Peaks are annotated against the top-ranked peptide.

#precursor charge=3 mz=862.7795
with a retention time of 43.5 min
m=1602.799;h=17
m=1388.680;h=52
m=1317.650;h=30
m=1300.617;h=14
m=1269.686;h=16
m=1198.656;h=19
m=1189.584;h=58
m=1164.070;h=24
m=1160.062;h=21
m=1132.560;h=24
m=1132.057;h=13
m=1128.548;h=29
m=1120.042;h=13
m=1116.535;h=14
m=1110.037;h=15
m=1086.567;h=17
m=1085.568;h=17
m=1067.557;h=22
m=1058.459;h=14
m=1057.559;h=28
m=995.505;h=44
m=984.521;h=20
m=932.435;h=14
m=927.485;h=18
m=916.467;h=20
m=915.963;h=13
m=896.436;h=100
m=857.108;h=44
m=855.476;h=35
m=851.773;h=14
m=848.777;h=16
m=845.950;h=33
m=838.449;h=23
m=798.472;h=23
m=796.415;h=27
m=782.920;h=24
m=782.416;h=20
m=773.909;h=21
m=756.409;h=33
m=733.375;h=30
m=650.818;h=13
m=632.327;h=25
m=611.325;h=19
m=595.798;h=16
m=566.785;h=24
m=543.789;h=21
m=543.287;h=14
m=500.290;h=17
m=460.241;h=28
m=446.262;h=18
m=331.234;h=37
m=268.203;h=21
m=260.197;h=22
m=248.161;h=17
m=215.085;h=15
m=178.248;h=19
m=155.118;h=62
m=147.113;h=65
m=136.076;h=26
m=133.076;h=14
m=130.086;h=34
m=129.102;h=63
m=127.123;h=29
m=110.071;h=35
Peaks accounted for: 147.113 [y1]; 260.197 [y2]; 331.234 [y3]; 446.262 [y4]; 632.327 [y6]; 733.375 [y7]; 896.436 [y8]; 995.505 [y9]; 1132.560 [y10]; 566.785 [y10++]; 1189.584 [y11]; 1317.650 [y12]; 1388.680 [y13]; 1602.799 [y15]; 915.963 [y17++]; 1160.062 [y21++]; 155.118 [b1]; 268.203 [b2]; 500.290 [b4]; 756.409 [b6]; 855.476 [b7]; 984.521 [b8]; 1085.568 [b9]; 543.287 [b9++]; 1198.656 [b10]; 1269.686 [b11]; 796.415 [b14++]; 845.950 [b15++]; 927.485 [b16++]; 1128.548 [b20++]; 1164.070 [b21++]; 129.102 [y1-H2O]; 130.086 [y1-NH3]; 1300.617 [y12-NH3]; 650.818 [y12-NH3++]; 611.325 [b5-NH3]; 838.449 [b7-NH3]; 1067.557 [b9-H2O]; 1120.042 [b20-NH3++]; 127.123 [a1]; 857.108 [p-NH3+++]; 110.071 [immonium H]; 136.076 [immonium Y]; 916.467 [y17++ iso1]; 1086.567 [b9 iso1]
Match: (+26)-KLTMQQVETIAQGHVYTGEDALK
Match confidence: high
Precursor error: +0.3 ppm
Cleavages seen: 19 of 22
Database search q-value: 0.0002
Neutral mass: 2585.317 Da
Residues the ladder does not order: T3-M4, G18-E19

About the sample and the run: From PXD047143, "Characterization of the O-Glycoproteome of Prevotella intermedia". The sample under study is from Prevotella intermedia ATCC 25611 = DSM 20706. Conditions of this sample: strain: ATCC 25611. Enzymatic digestion was performed using trypsin. Mass spectrometer used: Orbitrap Fusion Lumos.